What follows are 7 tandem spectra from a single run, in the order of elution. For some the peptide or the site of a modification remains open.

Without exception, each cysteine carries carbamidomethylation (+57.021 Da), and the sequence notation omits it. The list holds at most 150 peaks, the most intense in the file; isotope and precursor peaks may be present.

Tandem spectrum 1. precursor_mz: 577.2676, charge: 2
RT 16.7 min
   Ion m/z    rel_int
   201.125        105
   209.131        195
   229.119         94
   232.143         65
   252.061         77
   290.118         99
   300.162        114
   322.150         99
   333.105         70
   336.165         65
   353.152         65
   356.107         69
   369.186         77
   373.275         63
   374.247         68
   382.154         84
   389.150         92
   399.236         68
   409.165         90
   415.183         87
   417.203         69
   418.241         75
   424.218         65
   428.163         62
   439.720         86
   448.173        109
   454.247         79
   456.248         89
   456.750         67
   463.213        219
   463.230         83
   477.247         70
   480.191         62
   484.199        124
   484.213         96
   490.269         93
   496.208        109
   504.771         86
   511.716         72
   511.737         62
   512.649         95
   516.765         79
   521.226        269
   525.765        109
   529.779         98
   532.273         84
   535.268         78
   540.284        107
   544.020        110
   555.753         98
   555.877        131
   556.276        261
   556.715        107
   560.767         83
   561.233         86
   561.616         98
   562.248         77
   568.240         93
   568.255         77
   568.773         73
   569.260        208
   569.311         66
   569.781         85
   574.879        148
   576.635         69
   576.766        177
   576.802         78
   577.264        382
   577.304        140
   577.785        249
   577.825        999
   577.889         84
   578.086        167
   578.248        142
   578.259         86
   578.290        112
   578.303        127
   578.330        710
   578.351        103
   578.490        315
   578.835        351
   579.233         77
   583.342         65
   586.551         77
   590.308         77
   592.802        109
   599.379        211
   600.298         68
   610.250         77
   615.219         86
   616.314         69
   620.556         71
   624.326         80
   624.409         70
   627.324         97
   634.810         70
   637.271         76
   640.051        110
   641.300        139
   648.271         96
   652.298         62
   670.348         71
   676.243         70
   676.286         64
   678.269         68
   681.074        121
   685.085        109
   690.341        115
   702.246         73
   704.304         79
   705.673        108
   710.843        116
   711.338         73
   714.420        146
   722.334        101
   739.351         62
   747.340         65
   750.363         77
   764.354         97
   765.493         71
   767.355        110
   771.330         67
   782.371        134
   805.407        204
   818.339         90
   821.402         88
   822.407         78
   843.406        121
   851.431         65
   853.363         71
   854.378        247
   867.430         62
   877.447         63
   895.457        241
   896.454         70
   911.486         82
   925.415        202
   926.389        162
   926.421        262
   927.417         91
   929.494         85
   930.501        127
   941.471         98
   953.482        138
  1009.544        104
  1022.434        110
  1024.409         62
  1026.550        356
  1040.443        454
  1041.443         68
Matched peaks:
mz,ion
201.125,a2
229.119,b2
415.183,b4
463.213,y8++
511.716,y9-H2O++
568.255,precursor-H2O++
577.264,precursor++
624.326,y5
739.351,y6
771.330,b7-H2O
854.378,y7
925.415,y8
1022.434,y9-H2O
1040.443,y9
1041.443,y9 iso1
Peptide: IDADDKMSMK - 0.65
Precursor neutral mass: 1152.521 Da

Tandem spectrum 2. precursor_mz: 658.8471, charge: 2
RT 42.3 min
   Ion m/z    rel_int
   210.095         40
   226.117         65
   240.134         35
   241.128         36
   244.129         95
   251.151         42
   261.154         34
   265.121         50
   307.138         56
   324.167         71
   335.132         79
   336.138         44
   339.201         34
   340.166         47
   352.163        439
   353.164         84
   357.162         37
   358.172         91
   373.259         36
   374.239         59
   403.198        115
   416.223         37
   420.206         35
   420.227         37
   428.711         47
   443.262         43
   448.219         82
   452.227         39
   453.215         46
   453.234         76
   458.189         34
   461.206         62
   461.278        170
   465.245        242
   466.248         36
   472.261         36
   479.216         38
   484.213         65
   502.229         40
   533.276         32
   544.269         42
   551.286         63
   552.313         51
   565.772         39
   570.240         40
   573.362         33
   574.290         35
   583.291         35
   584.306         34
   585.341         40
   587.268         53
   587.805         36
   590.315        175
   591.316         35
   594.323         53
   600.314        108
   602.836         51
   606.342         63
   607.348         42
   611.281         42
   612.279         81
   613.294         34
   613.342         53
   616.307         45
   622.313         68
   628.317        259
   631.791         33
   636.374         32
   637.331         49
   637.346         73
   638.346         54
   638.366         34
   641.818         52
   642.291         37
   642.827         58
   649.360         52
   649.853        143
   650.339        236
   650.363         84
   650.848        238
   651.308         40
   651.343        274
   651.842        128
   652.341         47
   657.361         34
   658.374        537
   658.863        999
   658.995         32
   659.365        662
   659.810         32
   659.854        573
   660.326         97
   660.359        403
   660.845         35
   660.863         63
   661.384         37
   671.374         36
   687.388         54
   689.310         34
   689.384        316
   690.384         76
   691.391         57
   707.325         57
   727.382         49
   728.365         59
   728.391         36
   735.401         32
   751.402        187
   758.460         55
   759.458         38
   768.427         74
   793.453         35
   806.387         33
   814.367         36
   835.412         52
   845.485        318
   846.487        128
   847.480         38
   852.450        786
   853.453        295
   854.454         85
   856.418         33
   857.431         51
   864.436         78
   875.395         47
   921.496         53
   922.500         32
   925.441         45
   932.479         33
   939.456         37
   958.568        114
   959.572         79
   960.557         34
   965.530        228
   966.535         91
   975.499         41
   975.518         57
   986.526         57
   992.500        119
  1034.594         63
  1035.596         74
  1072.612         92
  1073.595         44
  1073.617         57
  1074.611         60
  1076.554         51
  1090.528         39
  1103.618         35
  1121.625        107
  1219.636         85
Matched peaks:
mz,ion
324.167,a3
352.163,b3
353.164,b3 iso1
465.245,b4
466.248,b4 iso1
590.315,y5
591.316,y5 iso1
600.314,a5
628.317,b5
649.853,precursor-H2O++
650.339,precursor-NH3++
671.374,y6-H2O
689.384,y6
690.384,y6 iso1
691.391,y6 iso2
727.382,b6
728.391,b6 iso1
835.412,y7-NH3
852.450,y7
853.453,y7 iso1
854.454,y7 iso2
965.530,y8
966.535,y8 iso1
Peptide: FGFLYVSNELK - 0.65
Precursor neutral mass: 1315.680 Da
Further peaks fit a co-eluting peptide: DKNISVNGLLSR (2+, m/z 658.37): b2 244.129, b3 358.172, b6 657.361, y8 845.485, y9 958.568, y10 1072.612

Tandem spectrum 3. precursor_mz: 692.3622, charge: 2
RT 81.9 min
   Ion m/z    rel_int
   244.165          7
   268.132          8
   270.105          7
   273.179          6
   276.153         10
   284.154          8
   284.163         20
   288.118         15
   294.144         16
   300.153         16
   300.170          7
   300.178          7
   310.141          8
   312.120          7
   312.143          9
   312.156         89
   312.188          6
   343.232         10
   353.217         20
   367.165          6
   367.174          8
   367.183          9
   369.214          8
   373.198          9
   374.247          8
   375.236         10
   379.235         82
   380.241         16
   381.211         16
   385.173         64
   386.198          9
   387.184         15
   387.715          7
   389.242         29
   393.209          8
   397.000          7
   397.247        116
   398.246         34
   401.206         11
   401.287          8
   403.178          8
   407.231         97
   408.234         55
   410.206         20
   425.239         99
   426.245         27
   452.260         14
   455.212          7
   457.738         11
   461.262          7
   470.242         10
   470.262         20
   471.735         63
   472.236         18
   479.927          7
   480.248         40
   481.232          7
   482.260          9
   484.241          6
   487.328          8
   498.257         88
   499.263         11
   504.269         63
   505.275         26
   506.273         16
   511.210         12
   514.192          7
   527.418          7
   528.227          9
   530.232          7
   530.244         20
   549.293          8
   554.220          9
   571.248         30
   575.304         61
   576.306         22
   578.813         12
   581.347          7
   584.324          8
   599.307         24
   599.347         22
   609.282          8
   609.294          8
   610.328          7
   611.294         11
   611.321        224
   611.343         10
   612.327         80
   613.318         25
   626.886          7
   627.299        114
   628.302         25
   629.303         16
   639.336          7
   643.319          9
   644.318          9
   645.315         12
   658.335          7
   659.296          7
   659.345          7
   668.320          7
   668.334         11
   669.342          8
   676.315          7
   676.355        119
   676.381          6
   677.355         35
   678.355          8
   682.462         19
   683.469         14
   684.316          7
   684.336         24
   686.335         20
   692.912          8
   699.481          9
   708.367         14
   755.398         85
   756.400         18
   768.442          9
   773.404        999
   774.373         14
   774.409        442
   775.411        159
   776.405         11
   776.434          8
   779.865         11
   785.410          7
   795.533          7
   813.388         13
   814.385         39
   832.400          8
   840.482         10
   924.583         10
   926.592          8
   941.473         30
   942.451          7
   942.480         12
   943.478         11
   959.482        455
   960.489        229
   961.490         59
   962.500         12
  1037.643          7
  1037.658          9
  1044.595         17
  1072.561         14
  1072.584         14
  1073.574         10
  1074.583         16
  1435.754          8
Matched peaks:
mz,ion
276.153,y2
284.163,a3
288.118,internal TAD
294.144,b3-H2O
300.153,internal ADL
300.170,internal IW
312.156,b3
385.173,internal PTAD
389.242,y3
397.247,a4
398.246,a4 iso1
401.206,internal TADL
407.231,b4-H2O
408.234,b4-H2O iso1
425.239,b4
426.245,b4 iso1
471.735,y8-NH3++
472.236,y8-NH3++ iso1
480.248,y8++
498.257,internal PTADL
499.263,internal PTADL iso1
504.269,y4
505.275,y4 iso1
506.273,y4 iso2
575.304,y5
576.306,y5 iso1
611.321,b5
612.327,b5 iso1
627.299,internal PTADLE
628.302,internal PTADLE iso1
629.303,internal PTADLE iso2
658.335,y6-H2O
676.355,y6
677.355,y6 iso1
678.355,y6 iso2
708.367,b6
755.398,y7-H2O
756.400,y7-H2O iso1
773.404,y7
774.409,y7 iso1
775.411,y7 iso2
941.473,y8-H2O
942.451,y8-NH3
942.480,y8-H2O iso1
943.478,y8-H2O iso2
959.482,y8
960.489,y8 iso1
961.490,y8 iso2
962.500,y8 iso3
1072.561,y9
1073.574,y9 iso1
Peptide: (-17.03)-QVTIWPTADLEK - 0.98
Modified residues: cyclisation to pyroglutamate on the N-terminus; Mass error: +1.2 ppm; Matched intensity: 79%; Bond coverage: 8 of 11; From protein: Uncharacterized protein (XAT740_LOCUS46607, A0A816A300); Precursor neutral mass: 1382.710 Da

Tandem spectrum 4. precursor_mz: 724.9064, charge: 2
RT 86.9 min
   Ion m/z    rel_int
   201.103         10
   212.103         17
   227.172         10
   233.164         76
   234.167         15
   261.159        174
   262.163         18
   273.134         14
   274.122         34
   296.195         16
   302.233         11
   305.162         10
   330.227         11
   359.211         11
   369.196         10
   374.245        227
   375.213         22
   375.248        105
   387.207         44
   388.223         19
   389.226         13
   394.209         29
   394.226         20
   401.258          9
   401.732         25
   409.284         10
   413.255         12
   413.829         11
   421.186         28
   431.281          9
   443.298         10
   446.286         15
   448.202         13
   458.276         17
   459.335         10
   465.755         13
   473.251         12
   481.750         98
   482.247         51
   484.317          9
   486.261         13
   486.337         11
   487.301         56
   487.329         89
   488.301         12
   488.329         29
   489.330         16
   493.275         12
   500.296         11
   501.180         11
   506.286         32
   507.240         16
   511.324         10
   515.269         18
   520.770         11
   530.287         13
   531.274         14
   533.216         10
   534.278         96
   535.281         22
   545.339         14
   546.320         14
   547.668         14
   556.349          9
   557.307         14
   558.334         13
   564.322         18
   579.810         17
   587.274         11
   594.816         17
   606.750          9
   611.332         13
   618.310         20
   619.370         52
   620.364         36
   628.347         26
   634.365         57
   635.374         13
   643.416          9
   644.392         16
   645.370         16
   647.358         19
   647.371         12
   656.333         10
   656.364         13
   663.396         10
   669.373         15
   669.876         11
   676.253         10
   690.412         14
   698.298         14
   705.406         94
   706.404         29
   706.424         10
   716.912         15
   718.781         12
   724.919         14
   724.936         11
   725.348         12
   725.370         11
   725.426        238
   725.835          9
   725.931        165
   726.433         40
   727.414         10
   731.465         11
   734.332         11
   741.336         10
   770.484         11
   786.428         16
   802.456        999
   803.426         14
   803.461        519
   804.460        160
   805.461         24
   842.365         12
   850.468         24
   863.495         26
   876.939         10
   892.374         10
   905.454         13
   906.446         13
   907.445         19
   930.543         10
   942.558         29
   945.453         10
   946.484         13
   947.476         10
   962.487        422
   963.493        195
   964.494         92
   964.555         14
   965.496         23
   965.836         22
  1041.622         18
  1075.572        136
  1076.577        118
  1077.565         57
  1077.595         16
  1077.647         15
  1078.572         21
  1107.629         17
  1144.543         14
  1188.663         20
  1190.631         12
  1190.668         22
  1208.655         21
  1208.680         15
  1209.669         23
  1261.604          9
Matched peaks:
mz,ion
233.164,a2
234.167,a2 iso1
261.159,b2
262.163,b2 iso1
274.122,internal LC
374.245,b3
375.248,b3 iso1
387.207,internal LLC
401.732,y8++
413.255,y4-NH3
459.335,a4
481.750,y9++
482.247,y9++ iso1
487.301,y5
487.329,b4
488.301,y5 iso1
488.329,b4 iso1
489.330,b4 iso2
534.278,internal FLLC
535.281,internal FLLC iso1
557.307,internal PAFGLA
634.365,y6
635.374,y6 iso1
647.358,b5
705.406,y7
706.404,y7 iso1
802.456,y8
803.461,y8 iso1
804.460,y8 iso2
805.461,y8 iso3
945.453,y9-NH3
962.487,y9
963.493,y9 iso1
964.494,y9 iso2
965.496,y9 iso3
1075.572,y10
1076.577,y10 iso1
1188.663,y11
Peptide: LFLLCPAFGLAAR - 0.95
Modified residues: only the fixed ones; Mass error: -1.9 ppm; Matched intensity: 66%; Bond coverage: 7 of 12; Precursor neutral mass: 1447.798 Da

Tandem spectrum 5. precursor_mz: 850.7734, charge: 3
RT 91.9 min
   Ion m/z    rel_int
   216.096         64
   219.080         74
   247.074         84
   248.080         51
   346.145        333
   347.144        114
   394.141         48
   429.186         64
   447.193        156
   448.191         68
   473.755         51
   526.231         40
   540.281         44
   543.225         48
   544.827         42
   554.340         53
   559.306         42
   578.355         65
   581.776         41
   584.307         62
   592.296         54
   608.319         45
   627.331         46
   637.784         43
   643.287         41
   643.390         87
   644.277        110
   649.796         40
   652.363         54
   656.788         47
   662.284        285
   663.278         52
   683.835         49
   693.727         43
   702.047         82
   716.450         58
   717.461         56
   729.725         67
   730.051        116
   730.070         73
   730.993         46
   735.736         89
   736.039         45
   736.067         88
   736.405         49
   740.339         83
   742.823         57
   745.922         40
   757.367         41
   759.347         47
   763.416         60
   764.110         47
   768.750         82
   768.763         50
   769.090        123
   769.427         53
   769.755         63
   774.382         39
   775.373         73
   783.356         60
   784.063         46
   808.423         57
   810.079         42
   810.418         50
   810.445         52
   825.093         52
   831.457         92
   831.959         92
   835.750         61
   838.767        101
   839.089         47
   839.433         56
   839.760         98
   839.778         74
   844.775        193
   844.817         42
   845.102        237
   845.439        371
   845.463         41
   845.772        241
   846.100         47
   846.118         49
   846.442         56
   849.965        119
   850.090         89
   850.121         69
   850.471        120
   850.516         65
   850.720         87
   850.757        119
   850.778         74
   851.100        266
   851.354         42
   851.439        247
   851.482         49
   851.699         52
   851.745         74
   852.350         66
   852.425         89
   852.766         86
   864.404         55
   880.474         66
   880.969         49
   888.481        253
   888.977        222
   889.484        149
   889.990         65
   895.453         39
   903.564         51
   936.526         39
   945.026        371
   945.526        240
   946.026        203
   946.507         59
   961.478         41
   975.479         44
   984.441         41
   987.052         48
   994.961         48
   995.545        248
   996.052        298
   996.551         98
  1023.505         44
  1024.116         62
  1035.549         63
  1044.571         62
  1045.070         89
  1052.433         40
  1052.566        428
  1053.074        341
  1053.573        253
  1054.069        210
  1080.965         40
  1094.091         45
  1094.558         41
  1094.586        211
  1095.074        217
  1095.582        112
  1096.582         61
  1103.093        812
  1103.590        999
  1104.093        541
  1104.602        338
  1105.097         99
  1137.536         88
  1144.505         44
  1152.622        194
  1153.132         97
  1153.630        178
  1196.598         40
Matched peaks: no assignments
Peptide: no peptide assigned
Precursor neutral mass: 2549.298 Da

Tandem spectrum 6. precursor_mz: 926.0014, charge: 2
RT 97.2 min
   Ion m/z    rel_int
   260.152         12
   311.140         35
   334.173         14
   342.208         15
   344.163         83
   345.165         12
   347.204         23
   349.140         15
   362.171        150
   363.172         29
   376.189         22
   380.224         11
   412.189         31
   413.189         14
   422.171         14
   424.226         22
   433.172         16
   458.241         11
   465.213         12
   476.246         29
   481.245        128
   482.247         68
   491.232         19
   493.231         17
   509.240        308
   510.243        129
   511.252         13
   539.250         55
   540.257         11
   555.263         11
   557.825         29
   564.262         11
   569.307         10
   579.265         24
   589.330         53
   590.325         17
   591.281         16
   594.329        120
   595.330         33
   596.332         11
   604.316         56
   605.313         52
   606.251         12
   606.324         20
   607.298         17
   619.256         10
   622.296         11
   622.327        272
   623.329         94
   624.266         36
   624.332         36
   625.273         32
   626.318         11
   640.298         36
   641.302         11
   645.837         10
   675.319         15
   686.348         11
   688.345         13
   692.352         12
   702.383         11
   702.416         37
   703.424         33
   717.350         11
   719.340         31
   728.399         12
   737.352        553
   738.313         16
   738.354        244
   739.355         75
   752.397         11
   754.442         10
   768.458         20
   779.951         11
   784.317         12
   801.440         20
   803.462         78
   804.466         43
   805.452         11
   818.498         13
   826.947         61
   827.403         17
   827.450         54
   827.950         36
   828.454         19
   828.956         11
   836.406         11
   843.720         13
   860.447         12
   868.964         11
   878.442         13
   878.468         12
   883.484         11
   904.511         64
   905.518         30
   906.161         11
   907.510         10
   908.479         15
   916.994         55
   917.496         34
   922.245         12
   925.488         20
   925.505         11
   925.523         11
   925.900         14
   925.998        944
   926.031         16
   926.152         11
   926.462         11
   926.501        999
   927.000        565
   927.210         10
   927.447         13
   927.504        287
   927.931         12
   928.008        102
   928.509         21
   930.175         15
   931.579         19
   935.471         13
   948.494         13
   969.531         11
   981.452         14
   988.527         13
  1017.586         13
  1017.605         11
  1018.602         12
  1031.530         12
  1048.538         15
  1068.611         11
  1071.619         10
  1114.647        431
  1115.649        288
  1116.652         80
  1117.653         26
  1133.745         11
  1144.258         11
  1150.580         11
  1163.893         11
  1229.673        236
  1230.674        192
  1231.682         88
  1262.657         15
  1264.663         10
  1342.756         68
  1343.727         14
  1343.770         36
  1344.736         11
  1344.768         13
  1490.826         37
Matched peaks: no assignments
Peptide: no confident match
Precursor neutral mass: 1849.988 Da

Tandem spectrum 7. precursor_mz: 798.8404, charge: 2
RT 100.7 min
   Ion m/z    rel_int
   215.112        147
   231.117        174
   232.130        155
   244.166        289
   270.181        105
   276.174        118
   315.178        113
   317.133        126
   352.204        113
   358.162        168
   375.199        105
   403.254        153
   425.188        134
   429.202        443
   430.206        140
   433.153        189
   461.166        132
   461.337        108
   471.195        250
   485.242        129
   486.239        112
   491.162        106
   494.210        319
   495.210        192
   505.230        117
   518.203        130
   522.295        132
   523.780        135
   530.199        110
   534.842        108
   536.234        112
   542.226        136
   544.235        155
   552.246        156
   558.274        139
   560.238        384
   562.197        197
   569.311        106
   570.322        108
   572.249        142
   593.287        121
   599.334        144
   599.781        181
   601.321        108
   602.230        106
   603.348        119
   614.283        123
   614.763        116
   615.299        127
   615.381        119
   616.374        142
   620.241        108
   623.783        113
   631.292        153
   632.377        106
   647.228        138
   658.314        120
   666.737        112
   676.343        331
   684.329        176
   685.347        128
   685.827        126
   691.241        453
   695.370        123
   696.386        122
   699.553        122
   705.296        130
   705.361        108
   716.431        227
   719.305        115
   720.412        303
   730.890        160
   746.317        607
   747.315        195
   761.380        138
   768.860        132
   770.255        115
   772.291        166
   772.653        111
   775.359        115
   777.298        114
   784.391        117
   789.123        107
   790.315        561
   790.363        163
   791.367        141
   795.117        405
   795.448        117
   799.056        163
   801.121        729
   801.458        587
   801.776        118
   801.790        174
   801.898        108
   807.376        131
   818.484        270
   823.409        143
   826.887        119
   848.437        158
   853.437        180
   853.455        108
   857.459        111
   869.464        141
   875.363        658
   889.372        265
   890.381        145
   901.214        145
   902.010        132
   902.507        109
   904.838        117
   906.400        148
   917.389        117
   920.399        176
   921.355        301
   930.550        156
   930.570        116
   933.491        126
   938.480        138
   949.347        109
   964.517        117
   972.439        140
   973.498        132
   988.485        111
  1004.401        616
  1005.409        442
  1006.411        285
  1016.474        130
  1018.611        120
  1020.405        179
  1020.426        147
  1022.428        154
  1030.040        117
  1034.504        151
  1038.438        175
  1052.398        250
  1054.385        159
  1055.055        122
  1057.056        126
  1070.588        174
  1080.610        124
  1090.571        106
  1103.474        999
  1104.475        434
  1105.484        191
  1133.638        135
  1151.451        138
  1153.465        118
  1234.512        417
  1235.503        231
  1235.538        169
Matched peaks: no assignments
Peptide: none found
Precursor neutral mass: 1595.666 Da

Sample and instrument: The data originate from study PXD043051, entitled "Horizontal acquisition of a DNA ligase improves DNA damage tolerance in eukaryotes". The specimen is from Adineta vaga. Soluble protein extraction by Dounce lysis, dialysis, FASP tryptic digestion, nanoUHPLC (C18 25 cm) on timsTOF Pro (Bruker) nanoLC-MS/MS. Recorded for this sample: material: whole animal soluble protein extract. Protein digestion was performed with trypsin. Spectra were acquired on timsTOF Pro.